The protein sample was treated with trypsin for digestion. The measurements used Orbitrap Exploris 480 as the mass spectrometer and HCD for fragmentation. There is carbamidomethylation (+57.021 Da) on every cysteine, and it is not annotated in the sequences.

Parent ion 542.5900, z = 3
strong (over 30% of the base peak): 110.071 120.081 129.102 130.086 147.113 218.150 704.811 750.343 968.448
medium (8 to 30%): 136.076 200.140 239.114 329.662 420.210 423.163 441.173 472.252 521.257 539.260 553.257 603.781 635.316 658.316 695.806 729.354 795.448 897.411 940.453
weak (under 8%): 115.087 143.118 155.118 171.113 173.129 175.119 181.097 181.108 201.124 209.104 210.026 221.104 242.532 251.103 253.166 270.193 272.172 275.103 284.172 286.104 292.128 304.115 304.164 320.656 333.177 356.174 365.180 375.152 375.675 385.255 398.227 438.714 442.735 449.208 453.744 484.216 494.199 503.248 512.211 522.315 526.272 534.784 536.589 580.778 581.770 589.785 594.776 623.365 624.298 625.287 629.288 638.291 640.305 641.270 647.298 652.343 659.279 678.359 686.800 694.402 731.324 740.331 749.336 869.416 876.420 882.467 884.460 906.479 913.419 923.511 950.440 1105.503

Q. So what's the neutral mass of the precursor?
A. The expression (m/z − 1.00728) × 3 evaluates to 1624.748 Da.

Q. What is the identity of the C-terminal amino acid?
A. K = lysine.

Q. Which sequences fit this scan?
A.
1) LRSDYDFAHTSDAK (0.99)

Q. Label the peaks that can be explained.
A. 147.113 y1 | 218.150 y2 | 333.177 y3 | 420.210 y4 | 521.257 y5 | 658.316 y6 | 329.662 y6^2+ | 729.354 y7 | 365.180 y7^2+ | 876.420 y8 | 438.714 y8^2+ | 270.193 b2 | 472.252 b4 | 635.316 b5 | 750.343 b6 | 375.675 b6^2+ | 897.411 b7 | 449.208 b7^2+ | 968.448 b8 | 1105.503 b9 | 553.257 b9^2+ | 603.781 b10^2+ | 647.298 b11^2+ | 704.811 b12^2+ | 740.331 b13^2+ | 129.102 y1-H2O | 130.086 y1-NH3 | 200.140 y2-H2O | 201.124 y2-NH3 | 503.248 y5-H2O | 640.305 y6-H2O | 320.656 y6-H2O^2+ | 356.174 y7-H2O^2+ | 253.166 b2-NH3 | 950.440 b8-H2O | 594.776 b10-H2O^2+ | 638.291 b11-H2O^2+ | 695.806 b12-H2O^2+ | 731.324 b13-H2O^2+ | 869.416 a7 | 940.453 a8 | 536.589 prec-H2O^3+ | 181.108 internal AH-CO | 209.104 internal AH | 221.104 internal HT-H2O | 239.114 internal HT | 286.104 internal TSD-H2O | 304.115 internal TSD | 375.152 internal TSDA | 441.173 internal HTSD | 110.071 Imm-H | 120.081 Imm-F | 136.076 Imm-Y

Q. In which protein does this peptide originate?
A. protein disulfide-isomerase (HID58_025881, A0ABQ8CMD7, Brassica napus), residues 216 to 229; number of other genes with the same peptide: 8.